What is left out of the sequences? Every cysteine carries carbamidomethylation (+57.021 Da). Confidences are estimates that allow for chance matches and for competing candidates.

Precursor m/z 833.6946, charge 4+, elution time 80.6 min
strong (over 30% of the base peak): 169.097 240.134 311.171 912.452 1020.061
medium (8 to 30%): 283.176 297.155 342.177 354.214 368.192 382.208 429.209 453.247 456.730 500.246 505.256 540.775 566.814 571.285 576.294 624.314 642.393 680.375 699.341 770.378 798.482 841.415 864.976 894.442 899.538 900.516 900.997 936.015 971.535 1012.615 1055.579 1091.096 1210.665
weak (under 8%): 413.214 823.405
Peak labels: y7 = 642.393 | y9 +GV = 798.482 | y10 +T = 899.538 | y11 +I = 1012.615 | y18²⁺ = 864.976 | y20²⁺ +AA = 936.015 | y21²⁺ +A = 971.535 | y22²⁺ +P = 1020.061 | y22³⁺ = 680.375 | y23²⁺ +A = 1055.579 | y24²⁺ +A = 1091.096 | y27²⁺ +PAA = 1210.665 | b5 = 429.209 | b6 +A = 500.246 | b7 +A = 571.285 | b9 +AG = 699.341 | b10 +A = 770.378 | b11 +A = 841.415 | b12 +A = 912.452 | b8-H2O = 624.314 | b11-H2O = 823.405 | b12-H2O = 894.442 | int AP = 169.097 | int AAP = 240.134 | int GPAA = 297.155 | int AAAP = 311.171 | int QAAA = 342.177 | int PAAAG = 368.192 | int PAAAA = 382.208
Top hit: AATGQAAAGAAAPAAAAPAAAGSDDLTKITGVGPAAAKK - probable
Modified residues: none
Formula: C142H239N43O49
Taxon: Ruegeria pomeroyi
Precursor neutral mass: 3330.749 Da
Residues the ladder does not order: A1-Q5, A8-G9, P13-A15, G22-K28, G31-V32, G33-K39

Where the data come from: Organisms in this study: Alteromonas macleodii and Ruegeria pomeroyi DSS-3. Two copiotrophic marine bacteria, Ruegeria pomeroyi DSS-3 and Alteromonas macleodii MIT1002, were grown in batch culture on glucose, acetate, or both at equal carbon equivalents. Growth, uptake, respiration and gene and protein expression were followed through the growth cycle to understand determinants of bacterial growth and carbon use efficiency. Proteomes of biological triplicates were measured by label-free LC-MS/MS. The enzyme used for digestion was trypsin. For these measurements the instrument was Orbitrap Fusion.